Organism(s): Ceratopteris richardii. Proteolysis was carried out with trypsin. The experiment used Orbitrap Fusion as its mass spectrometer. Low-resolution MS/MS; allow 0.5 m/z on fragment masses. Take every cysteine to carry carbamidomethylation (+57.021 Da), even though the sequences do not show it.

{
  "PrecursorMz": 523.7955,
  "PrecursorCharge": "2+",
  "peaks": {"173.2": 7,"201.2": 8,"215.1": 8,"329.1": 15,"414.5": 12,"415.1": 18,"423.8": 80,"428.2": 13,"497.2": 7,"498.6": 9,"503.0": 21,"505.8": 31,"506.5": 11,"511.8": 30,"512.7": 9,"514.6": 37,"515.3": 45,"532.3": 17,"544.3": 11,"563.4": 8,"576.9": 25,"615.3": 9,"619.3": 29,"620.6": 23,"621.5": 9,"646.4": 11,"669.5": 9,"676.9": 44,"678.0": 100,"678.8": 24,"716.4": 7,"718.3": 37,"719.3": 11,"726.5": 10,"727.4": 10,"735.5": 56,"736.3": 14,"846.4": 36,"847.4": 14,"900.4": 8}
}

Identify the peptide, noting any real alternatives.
{"SIQVSGQSIK": "99%"}

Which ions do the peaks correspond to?
423.8 y8 2+; 514.6 prec-H2O 2+; 718.3 y7; 846.4 y8; 619.3 y6; 532.3 y5; 329.1 b3; 847.4 y8 isotope; 428.2 b4; 719.3 y7 isotope; 544.3 a6; 900.4 b9; 497.2 b5-H2O; 173.2 a2

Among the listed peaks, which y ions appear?
y5, y6, y7 and y8.

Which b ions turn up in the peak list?
b3, b4 and b9.